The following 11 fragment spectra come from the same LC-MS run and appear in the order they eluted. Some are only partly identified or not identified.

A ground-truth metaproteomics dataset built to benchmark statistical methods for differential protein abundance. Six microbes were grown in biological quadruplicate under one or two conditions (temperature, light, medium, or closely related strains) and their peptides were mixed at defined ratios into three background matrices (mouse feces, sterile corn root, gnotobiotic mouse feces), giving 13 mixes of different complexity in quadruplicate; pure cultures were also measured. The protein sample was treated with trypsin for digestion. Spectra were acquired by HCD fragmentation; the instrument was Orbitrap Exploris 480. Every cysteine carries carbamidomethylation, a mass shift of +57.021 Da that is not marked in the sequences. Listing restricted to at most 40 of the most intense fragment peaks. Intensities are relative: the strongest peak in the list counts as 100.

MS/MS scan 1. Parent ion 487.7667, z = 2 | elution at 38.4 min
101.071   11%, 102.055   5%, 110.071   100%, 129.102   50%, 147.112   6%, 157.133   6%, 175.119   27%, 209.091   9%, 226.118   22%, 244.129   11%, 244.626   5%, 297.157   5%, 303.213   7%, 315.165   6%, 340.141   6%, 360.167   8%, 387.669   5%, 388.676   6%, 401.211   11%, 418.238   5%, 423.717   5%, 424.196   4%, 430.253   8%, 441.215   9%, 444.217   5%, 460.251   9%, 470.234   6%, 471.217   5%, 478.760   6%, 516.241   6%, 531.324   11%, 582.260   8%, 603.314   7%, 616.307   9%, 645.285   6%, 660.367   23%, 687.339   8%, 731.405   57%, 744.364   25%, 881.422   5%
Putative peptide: KEGEDLRK
Confidence: 0.80
Runners-up: DKAGLSLDR [0.15]
The fragments do not clearly separate these candidates.
Annotation (top candidate):
101.071   11% ?, 102.055   5% Imm-E, 110.071   100% ?, 129.102   50% y(1)-H2O, 147.112   6% y(1), 157.133   6% ?, 175.119   27% ?, 209.091   9% ?, 226.118   22% ?, 244.129   11% ?, 244.626   5% ?, 297.157   5% b(3)-H2O, 303.213   7% y(2), 315.165   6% b(3), 340.141   6% ?, 360.167   8% ?, 387.669   5% ?, 388.676   6% ?, 401.211   11% ?, 418.238   5% ?, 423.717   5% y(7)++, 424.196   4% ?, 430.253   8% ?, 441.215   9% ?, 444.217   5% ?, 460.251   9% ?, 470.234   6% ?, 471.217   5% ?, 478.760   6% precursor-H2O++, 516.241   6% ?, 531.324   11% y(4), 582.260   8% ?, 603.314   7% ?, 616.307   9% ?, 645.285   6% ?, 660.367   23% y(5), 687.339   8% ?, 731.405   57% ?, 744.364   25% ?, 881.422   5% ?

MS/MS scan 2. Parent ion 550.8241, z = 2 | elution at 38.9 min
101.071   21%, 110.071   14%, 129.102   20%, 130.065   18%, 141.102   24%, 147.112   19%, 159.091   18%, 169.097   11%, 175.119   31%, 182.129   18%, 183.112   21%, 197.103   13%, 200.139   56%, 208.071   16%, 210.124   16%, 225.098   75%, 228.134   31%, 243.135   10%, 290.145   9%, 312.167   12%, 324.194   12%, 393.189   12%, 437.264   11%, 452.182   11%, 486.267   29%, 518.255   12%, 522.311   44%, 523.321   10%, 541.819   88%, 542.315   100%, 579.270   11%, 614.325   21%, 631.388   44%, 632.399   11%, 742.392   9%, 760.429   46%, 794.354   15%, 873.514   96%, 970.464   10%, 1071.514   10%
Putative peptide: QVLESQIRK
Confidence: 0.99
Runners-up: -
Residues whose order the peaks leave open: Q1-V2, S5-R8
Annotation:
101.071   21% a(1), 110.071   14% ?, 129.102   20% y(1)-H2O, 130.065   18% ?, 141.102   24% ?, 147.112   19% y(1), 159.091   18% ?, 169.097   11% ?, 175.119   31% ?, 182.129   18% ?, 183.112   21% ?, 197.103   13% ?, 200.139   56% a(2), 208.071   16% ?, 210.124   16% b(2)-H2O, 225.098   75% ?, 228.134   31% b(2), 243.135   10% int LE, 290.145   9% ?, 312.167   12% ?, 324.194   12% b(3)-NH3, 393.189   12% ?, 437.264   11% y(7)++, 452.182   11% ?, 486.267   29% ?, 518.255   12% ?, 522.311   44% ?, 523.321   10% ?, 541.819   88% precursor-H2O++, 542.315   100% precursor-NH3++, 579.270   11% ?, 614.325   21% ?, 631.388   44% y(5), 632.399   11% ?, 742.392   9% ?, 760.429   46% y(6), 794.354   15% ?, 873.514   96% y(7), 970.464   10% ?, 1071.514   10% ?

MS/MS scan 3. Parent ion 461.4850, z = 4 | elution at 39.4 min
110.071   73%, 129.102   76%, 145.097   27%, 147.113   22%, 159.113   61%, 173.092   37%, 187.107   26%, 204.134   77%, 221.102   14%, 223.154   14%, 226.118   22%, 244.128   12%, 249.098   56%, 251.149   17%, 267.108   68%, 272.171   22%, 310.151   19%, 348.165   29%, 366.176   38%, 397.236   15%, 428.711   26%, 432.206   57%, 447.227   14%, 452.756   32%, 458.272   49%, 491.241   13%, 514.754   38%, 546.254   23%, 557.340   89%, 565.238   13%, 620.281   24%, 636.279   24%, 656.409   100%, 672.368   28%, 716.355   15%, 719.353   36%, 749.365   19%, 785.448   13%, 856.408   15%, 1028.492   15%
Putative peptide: VDKATNSVTAHVETADGK
Confidence: 0.90
Runners-up: -
Residues whose order the peaks leave open: V1-S7, T9-A10, T14-D16
Annotation:
110.071   73% Imm-H, 129.102   76% y(1)-H2O, 145.097   27% ?, 147.113   22% y(1), 159.113   61% ?, 173.092   37% ?, 187.107   26% a(2), 204.134   77% y(2), 221.102   14% ?, 223.154   14% ?, 226.118   22% ?, 244.128   12% ?, 249.098   56% ?, 251.149   17% ?, 267.108   68% ?, 272.171   22% ?, 310.151   19% int TAH, 348.165   29% int HVE-H2O, 366.176   38% int HVE, 397.236   15% ?, 428.711   26% y(8)++, 432.206   57% ?, 447.227   14% ?, 452.756   32% ?, 458.272   49% ?, 491.241   13% y(5), 514.754   38% y(10)++, 546.254   23% ?, 557.340   89% ?, 565.238   13% ?, 620.281   24% y(6), 636.279   24% ?, 656.409   100% ?, 672.368   28% ?, 716.355   15% b(7), 719.353   36% y(7), 749.365   19% ?, 785.448   13% ?, 856.408   15% y(8), 1028.492   15% y(10)

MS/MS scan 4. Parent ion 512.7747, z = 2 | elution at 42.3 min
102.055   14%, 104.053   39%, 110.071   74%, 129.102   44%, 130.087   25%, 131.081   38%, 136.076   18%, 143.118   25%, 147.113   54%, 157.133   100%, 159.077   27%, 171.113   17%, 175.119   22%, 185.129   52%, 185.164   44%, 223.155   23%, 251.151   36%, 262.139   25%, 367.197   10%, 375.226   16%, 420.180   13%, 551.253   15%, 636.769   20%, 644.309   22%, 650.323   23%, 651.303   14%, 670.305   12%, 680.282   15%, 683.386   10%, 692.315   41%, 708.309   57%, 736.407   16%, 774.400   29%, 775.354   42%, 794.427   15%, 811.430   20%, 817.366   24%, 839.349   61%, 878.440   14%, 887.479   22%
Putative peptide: HLNDAVLDK
Confidence: 0.99
Runners-up: -
Residues whose order the peaks leave open: N3-A5
Annotation:
102.055   14% ?, 104.053   39% ?, 110.071   74% Imm-H, 129.102   44% y(1)-H2O, 130.087   25% y(1)-NH3, 131.081   38% ?, 136.076   18% ?, 143.118   25% ?, 147.113   54% y(1), 157.133   100% ?, 159.077   27% ?, 171.113   17% ?, 175.119   22% ?, 185.129   52% ?, 185.164   44% ?, 223.155   23% a(2), 251.151   36% b(2), 262.139   25% y(2), 367.197   10% ?, 375.226   16% y(3), 420.180   13% ?, 551.253   15% b(5), 636.769   20% ?, 644.309   22% ?, 650.323   23% b(6), 651.303   14% ?, 670.305   12% ?, 680.282   15% ?, 683.386   10% ?, 692.315   41% ?, 708.309   57% ?, 736.407   16% ?, 774.400   29% y(7), 775.354   42% ?, 794.427   15% ?, 811.430   20% ?, 817.366   24% ?, 839.349   61% ?, 878.440   14% b(8), 887.479   22% y(8)

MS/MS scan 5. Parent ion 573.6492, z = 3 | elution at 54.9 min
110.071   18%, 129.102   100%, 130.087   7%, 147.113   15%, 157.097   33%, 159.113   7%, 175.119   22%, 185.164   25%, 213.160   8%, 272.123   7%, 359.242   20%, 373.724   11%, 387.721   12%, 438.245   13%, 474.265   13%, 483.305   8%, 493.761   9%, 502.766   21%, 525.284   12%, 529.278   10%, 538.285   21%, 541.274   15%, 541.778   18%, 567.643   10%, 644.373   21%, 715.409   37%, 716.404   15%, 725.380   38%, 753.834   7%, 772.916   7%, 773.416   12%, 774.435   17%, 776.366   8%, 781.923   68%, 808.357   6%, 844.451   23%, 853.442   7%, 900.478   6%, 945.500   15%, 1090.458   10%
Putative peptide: GVLGRPGHTEAAVDLAR
Confidence: 0.99
Runners-up: -
Residues whose order the peaks leave open: G1-V2, G4-R5, P6-G7, A12-V13, L15-A16
Annotation:
110.071   18% Imm-H, 129.102   100% a(2), 130.087   7% ?, 147.113   15% ?, 157.097   33% b(2), 159.113   7% ?, 175.119   22% y(1), 185.164   25% int VL-CO, 213.160   8% int VL, 272.123   7% int EAA, 359.242   20% y(3), 373.724   11% ?, 387.721   12% b(8)++, 438.245   13% b(9)++, 474.265   13% y(4), 483.305   8% b(5), 493.761   9% b(10)-H2O++, 502.766   21% b(10)++, 525.284   12% ?, 529.278   10% b(11)-H2O++, 538.285   21% b(11)++, 541.274   15% ?, 541.778   18% y(10)++, 567.643   10% precursor-H2O+++, 644.373   21% y(6), 715.409   37% y(7), 716.404   15% ?, 725.380   38% y(14)++, 753.834   7% ?, 772.916   7% b(16)++, 773.416   12% y(15)-NH3++, 774.435   17% b(8), 776.366   8% ?, 781.923   68% y(15)++, 808.357   6% ?, 844.451   23% y(8), 853.442   7% ?, 900.478   6% ?, 945.500   15% y(9), 1090.458   10% ?

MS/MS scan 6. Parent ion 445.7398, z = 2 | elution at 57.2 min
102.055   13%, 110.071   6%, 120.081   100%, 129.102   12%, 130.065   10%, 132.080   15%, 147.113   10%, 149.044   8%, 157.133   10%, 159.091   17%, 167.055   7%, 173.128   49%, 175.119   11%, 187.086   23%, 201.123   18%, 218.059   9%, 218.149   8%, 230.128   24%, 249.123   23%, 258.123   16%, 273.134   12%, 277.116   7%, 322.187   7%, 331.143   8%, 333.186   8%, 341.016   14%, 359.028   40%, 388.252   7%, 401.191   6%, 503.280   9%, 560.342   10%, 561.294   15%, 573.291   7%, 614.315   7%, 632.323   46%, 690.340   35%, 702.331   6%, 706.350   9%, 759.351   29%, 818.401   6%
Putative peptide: CGLLGVSGK
Confidence: 0.90
Runners-up: -
Residues whose order the peaks leave open: C1-G2, L4-G8
Annotation:
102.055   13% ?, 110.071   6% ?, 120.081   100% ?, 129.102   12% y(1)-H2O, 130.065   10% ?, 132.080   15% ?, 147.113   10% y(1), 149.044   8% ?, 157.133   10% ?, 159.091   17% ?, 167.055   7% ?, 173.128   49% ?, 175.119   11% ?, 187.086   23% ?, 201.123   18% ?, 218.059   9% b(2), 218.149   8% ?, 230.128   24% ?, 249.123   23% ?, 258.123   16% ?, 273.134   12% ?, 277.116   7% ?, 322.187   7% ?, 331.143   8% b(3), 333.186   8% ?, 341.016   14% ?, 359.028   40% ?, 388.252   7% ?, 401.191   6% ?, 503.280   9% ?, 560.342   10% y(6), 561.294   15% ?, 573.291   7% ?, 614.315   7% ?, 632.323   46% ?, 690.340   35% ?, 702.331   6% ?, 706.350   9% ?, 759.351   29% ?, 818.401   6% ?

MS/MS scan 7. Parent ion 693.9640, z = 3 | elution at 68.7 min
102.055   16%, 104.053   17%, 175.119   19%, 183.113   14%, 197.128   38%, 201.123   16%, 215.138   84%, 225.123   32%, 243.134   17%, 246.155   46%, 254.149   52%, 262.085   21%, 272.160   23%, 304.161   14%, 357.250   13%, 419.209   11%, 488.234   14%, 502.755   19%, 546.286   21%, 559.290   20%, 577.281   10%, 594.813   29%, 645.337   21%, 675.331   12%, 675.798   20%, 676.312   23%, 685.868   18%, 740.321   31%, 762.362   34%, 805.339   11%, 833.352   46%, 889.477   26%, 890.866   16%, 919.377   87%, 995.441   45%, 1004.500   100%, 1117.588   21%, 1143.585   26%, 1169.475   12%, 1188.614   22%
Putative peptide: ELGDGEEGRDEMSELEER
Confidence: 0.99
Runners-up: -
Residues whose order the peaks leave open: E1-L2, G5-E6, G8-M12, L15-E16
Annotation:
102.055   16% a(1), 104.053   17% Imm-M, 175.119   19% y(1), 183.113   14% ?, 197.128   38% ?, 201.123   16% ?, 215.138   84% a(2), 225.123   32% b(2)-H2O, 243.134   17% b(2), 246.155   46% ?, 254.149   52% ?, 262.085   21% ?, 272.160   23% a(3), 304.161   14% y(2), 357.250   13% ?, 419.209   11% ?, 488.234   14% ?, 502.755   19% ?, 546.286   21% y(4), 559.290   20% ?, 577.281   10% ?, 594.813   29% ?, 645.337   21% ?, 675.331   12% y(5), 675.798   20% y(11)++, 676.312   23% ?, 685.868   18% ?, 740.321   31% y(12)++, 762.362   34% y(6), 805.339   11% ?, 833.352   46% y(14)++, 889.477   26% ?, 890.866   16% y(15)++, 919.377   87% y(16)++, 995.441   45% ?, 1004.500   100% ?, 1117.588   21% ?, 1143.585   26% ?, 1169.475   12% b(11)-H2O, 1188.614   22% ?

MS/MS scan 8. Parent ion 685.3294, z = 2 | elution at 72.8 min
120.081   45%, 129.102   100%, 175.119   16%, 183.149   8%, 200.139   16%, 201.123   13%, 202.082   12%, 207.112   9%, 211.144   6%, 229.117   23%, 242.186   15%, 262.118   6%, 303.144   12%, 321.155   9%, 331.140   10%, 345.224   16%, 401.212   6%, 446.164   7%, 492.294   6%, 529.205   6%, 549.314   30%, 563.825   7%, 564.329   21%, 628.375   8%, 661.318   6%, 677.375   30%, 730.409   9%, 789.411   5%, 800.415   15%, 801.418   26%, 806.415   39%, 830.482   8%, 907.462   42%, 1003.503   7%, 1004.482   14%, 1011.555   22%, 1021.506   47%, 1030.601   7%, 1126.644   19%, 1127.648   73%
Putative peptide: GGSFNTEQGFGLR
Confidence: 0.99
Runners-up: -
Residues whose order the peaks leave open: G1-S3, G11-L12
Annotation:
120.081   45% Imm-F, 129.102   100% ?, 175.119   16% y(1), 183.149   8% ?, 200.139   16% ?, 201.123   13% ?, 202.082   12% b(3), 207.112   9% ?, 211.144   6% ?, 229.117   23% ?, 242.186   15% ?, 262.118   6% int FN, 303.144   12% ?, 321.155   9% ?, 331.140   10% b(4)-H2O, 345.224   16% y(3), 401.212   6% ?, 446.164   7% b(5)-NH3, 492.294   6% y(4), 529.205   6% ?, 549.314   30% y(5), 563.825   7% ?, 564.329   21% ?, 628.375   8% ?, 661.318   6% ?, 677.375   30% y(6), 730.409   9% ?, 789.411   5% ?, 800.415   15% ?, 801.418   26% ?, 806.415   39% y(7), 830.482   8% ?, 907.462   42% y(8), 1003.503   7% y(9)-H2O, 1004.482   14% y(9)-NH3, 1011.555   22% ?, 1021.506   47% y(9), 1030.601   7% ?, 1126.644   19% ?, 1127.648   73% ?

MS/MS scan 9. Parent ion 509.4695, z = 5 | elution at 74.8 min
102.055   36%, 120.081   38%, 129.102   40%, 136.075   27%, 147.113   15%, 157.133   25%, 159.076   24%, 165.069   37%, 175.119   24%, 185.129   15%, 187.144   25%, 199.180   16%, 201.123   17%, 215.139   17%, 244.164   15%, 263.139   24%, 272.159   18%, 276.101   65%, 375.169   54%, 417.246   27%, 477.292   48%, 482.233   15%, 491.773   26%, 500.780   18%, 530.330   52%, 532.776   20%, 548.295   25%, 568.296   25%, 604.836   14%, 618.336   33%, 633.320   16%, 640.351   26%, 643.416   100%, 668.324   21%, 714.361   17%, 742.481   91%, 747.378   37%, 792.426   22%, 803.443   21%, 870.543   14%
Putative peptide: AKADGLHLSGNAEALSEAIDKHAPK
Confidence: 0.90
Runners-up: -
Residues whose order the peaks leave open: A1-N11, S16-A23
Annotation:
102.055   36% Imm-E, 120.081   38% ?, 129.102   40% y(1)-H2O, 136.075   27% ?, 147.113   15% y(1), 157.133   25% ?, 159.076   24% ?, 165.069   37% ?, 175.119   24% ?, 185.129   15% ?, 187.144   25% ?, 199.180   16% ?, 201.123   17% ?, 215.139   17% ?, 244.164   15% y(2), 263.139   24% ?, 272.159   18% ?, 276.101   65% ?, 375.169   54% ?, 417.246   27% ?, 477.292   48% ?, 482.233   15% ?, 491.773   26% ?, 500.780   18% ?, 530.330   52% ?, 532.776   20% b(11)++, 548.295   25% y(10)++, 568.296   25% b(12)++, 604.836   14% y(11)++, 618.336   33% ?, 633.320   16% ?, 640.351   26% y(12)++, 643.416   100% ?, 668.324   21% b(14)++, 714.361   17% ?, 742.481   91% ?, 747.378   37% ?, 792.426   22% ?, 803.443   21% ?, 870.543   14% ?
Probable co-eluting peptide: M[Oxidation]QVILLER, charge 2, m/z 509.29; its peaks: y(1) 175.119, b(2) 276.101, b(3) 375.169, y(3) 417.246, y(4) 530.330, y(5) 643.416, y(6) 742.481, y(7) 870.543

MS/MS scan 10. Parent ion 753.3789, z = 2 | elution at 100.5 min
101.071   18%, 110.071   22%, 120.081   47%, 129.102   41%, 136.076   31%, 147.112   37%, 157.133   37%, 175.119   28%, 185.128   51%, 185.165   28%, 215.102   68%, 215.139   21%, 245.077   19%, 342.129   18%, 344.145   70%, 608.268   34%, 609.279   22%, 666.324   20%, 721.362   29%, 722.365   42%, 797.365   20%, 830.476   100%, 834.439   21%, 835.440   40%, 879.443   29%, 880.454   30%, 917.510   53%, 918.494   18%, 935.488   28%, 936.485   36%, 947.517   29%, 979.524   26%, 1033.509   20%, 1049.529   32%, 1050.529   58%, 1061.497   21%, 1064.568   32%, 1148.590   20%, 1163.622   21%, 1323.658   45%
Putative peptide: VDELNTLIDQSMK
Confidence: 0.99
Runners-up: -
Residues whose order the peaks leave open: V1-D2, D9-M12
Annotation:
101.071   18% Imm-Q, 110.071   22% ?, 120.081   47% ?, 129.102   41% y(1)-H2O, 136.076   31% ?, 147.112   37% y(1), 157.133   37% ?, 175.119   28% ?, 185.128   51% ?, 185.165   28% ?, 215.102   68% b(2), 215.139   21% ?, 245.077   19% ?, 342.129   18% ?, 344.145   70% b(3), 608.268   34% y(5), 609.279   22% ?, 666.324   20% ?, 721.362   29% y(6), 722.365   42% ?, 797.365   20% ?, 830.476   100% ?, 834.439   21% y(7), 835.440   40% ?, 879.443   29% ?, 880.454   30% ?, 917.510   53% ?, 918.494   18% ?, 935.488   28% y(8), 936.485   36% ?, 947.517   29% ?, 979.524   26% ?, 1033.509   20% ?, 1049.529   32% y(9), 1050.529   58% ?, 1061.497   21% ?, 1064.568   32% ?, 1148.590   20% ?, 1163.622   21% ?, 1323.658   45% ?

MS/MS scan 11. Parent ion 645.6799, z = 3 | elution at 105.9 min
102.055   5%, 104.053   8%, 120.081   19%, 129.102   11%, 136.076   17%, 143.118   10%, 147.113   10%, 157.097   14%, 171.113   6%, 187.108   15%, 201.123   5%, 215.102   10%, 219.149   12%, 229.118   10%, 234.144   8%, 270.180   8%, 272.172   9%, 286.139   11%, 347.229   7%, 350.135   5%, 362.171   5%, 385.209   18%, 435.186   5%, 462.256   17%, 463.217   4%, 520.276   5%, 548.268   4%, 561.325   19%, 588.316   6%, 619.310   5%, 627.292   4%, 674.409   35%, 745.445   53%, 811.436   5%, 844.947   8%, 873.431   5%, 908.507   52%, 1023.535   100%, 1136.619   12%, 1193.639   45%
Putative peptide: VFDVALDLRPDSPSYLK
Confidence: 0.75
Runners-up: VDEIITFDQLSLEAITK [0.05]
The fragments do not clearly separate these candidates.
Annotation (top candidate):
102.055   5% ?, 104.053   8% ?, 120.081   19% Imm-F, 129.102   11% y(1)-H2O, 136.076   17% Imm-Y, 143.118   10% ?, 147.113   10% y(1), 157.097   14% ?, 171.113   6% ?, 187.108   15% ?, 201.123   5% ?, 215.102   10% ?, 219.149   12% a(2), 229.118   10% ?, 234.144   8% ?, 270.180   8% ?, 272.172   9% ?, 286.139   11% ?, 347.229   7% ?, 350.135   5% ?, 362.171   5% b(3), 385.209   18% ?, 435.186   5% ?, 462.256   17% ?, 463.217   4% ?, 520.276   5% ?, 548.268   4% ?, 561.325   19% ?, 588.316   6% y(10)++, 619.310   5% ?, 627.292   4% ?, 674.409   35% ?, 745.445   53% ?, 811.436   5% ?, 844.947   8% y(15)++, 873.431   5% ?, 908.507   52% ?, 1023.535   100% ?, 1136.619   12% ?, 1193.639   45% ?